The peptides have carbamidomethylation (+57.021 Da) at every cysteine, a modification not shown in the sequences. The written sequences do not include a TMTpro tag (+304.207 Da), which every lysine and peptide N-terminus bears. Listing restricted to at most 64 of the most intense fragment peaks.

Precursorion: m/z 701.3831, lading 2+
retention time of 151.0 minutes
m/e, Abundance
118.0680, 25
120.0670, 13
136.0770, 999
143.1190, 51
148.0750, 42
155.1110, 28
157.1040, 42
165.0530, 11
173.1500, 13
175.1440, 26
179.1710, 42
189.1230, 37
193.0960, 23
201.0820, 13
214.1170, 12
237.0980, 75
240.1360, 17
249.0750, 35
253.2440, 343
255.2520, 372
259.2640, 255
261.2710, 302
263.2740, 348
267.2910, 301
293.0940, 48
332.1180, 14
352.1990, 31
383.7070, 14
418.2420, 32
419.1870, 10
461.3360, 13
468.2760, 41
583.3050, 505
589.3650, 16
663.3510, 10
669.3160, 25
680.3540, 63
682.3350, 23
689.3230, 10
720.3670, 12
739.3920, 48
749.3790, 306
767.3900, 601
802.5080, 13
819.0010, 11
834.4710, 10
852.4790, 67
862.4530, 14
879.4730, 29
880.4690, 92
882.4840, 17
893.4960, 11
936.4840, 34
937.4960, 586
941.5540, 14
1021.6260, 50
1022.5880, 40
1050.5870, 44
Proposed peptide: YDPSIGIYGL
P(correct): 0.99
Formula: C60[13C]7H101N11[15N]2O19
Mass error: +0.3 ppm
Matched intensity: 55%
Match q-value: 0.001
Measured neutral mass: 1400.752 Da
Stretches of unproven order: G9-L10
Labelled peaks: 136.0770 -> imm Y; 189.1230 -> y2; 468.2760 -> b1; 583.3050 -> b2; 680.3540 -> b3; 739.3920 -> a4; 749.3790 -> b4-H2O; 767.3900 -> b4; 852.4790 -> a5; 862.4530 -> b5-H2O; 880.4690 -> b5; 937.4960 -> b6; 1022.5880 -> a7; 1050.5870 -> b7

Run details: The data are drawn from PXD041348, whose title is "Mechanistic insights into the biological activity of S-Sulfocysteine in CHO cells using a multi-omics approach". The origin of the sample is Cricetulus griseus. Proteins were subjected to digestion with trypsin. Acquisition instrument: timsTOF Pro.